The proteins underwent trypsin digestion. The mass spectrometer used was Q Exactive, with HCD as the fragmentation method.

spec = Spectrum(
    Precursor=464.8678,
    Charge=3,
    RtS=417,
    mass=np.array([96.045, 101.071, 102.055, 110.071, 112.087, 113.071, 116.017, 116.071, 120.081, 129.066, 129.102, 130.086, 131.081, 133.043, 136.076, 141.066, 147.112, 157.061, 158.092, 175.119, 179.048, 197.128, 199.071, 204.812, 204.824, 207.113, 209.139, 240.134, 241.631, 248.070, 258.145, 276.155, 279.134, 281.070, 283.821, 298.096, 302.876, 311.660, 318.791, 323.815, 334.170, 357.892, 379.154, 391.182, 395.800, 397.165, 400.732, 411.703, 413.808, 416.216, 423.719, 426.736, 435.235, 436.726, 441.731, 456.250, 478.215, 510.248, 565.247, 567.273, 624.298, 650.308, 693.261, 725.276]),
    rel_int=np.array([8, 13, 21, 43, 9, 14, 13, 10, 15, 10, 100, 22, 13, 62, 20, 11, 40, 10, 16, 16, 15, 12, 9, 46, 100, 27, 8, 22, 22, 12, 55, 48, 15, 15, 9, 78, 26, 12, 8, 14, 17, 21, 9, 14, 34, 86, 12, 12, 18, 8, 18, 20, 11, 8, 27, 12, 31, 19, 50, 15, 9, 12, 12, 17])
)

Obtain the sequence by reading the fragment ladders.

The precursor at m/z 464.8678, charge 3+, has a neutral mass of 1391.582 Da.

Take water plus a proton (19.018) as the start and read the y series from the C-terminus:
y1 147.112: +128.094 = K
y2 276.155: +129.043 = E
y3 391.182: +115.027 = D
y4 478.215: +87.033 = S
y5 565.247: +87.032 = S
y6 725.276: +160.029 = C(+57.02)
From the last y ion to the whole peptide (MH+): 667.31 = an unresolved gap

Starting from a proton (1.007), the b series reads from the N-terminus:
b2 298.096: +297.089 = a gap consistent with C(+57.02) + H
b3 397.165: +99.069 = V
b4 510.248: +113.083 = L/I
b5 567.273: +57.025 = G

Given the precursor mass, the b ion at 567.273 and the y ion at 725.276 break bonds that are 101.05 apart: T

These singly charged ions give only part of the sequence: [297.089 Da]VLGTC[+57.0215]SSDEK. L = Leu or Ile.

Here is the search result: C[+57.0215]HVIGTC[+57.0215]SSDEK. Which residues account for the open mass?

C[+57.0215]H accounts for the 297.089 gap (calc. 297.090).
Whole peptide: calculated 1391.581 Da, measured 1391.582.

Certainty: 0.99
Peak identities: 147.112 y1, 276.155 y2, 391.182 y3, 478.215 y4, 565.247 y5, 725.276 y6, 298.096 b2, 397.165 b3, 510.248 b4, 567.273 b5, 129.102 y1-H2O, 130.086 y1-NH3, 258.145 y2-H2O, 379.154 b3-H2O, 650.308 b6-H2O, 133.043 a1, 102.055 imm(E), 110.071 imm(H)